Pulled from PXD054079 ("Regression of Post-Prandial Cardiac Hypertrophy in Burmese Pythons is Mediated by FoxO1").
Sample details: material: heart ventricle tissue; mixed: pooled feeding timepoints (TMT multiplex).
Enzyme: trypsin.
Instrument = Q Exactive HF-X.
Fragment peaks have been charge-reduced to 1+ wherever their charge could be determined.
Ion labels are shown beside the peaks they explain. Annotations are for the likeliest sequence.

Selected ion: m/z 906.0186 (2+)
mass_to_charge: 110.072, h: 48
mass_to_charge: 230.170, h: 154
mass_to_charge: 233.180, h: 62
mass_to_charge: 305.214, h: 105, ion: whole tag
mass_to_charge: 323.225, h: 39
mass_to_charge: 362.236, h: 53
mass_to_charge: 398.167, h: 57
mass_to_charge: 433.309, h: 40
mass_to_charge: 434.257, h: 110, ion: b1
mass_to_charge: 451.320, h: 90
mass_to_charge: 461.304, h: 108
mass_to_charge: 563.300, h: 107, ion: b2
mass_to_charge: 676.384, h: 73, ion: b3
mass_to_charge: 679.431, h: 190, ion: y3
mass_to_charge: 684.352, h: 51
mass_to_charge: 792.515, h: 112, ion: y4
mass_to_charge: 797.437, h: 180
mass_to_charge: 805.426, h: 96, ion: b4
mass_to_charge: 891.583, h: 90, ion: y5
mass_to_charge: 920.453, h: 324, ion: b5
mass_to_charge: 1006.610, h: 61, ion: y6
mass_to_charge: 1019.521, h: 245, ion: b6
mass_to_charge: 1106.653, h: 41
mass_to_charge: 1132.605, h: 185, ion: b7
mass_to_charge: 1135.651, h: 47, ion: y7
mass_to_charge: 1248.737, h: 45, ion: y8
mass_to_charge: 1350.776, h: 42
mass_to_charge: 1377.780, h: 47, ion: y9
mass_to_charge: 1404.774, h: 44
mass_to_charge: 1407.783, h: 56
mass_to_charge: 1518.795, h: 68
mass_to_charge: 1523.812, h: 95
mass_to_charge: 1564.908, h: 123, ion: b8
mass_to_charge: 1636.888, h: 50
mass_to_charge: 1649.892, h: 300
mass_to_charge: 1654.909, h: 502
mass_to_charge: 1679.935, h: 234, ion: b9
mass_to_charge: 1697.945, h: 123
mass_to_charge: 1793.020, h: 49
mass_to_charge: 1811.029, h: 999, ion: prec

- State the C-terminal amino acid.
  Leucine or isoleucine, L/I.

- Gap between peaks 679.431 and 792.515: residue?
  Difference 113.084, in line with leucine or isoleucine (L/I) (residue mass 113.084).

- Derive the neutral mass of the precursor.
  1810.023 Da; that is (m/z − 1.00728) times 2.

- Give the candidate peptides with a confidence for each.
  (tmtpro)-EELEDVIK(tmtpro)DI
Probability correct: 99%

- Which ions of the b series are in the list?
  b1, b2, b3, b4, b5, b6, b7, b8 and b9.

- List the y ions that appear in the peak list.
  y3, y4, y5, y6, y7, y8 and y9.

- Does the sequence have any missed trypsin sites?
  Uncut after K8; total 1.

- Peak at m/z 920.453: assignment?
  That's b5 at m/z 920.453, in other words the first 5 residues (EELED), charge 1+.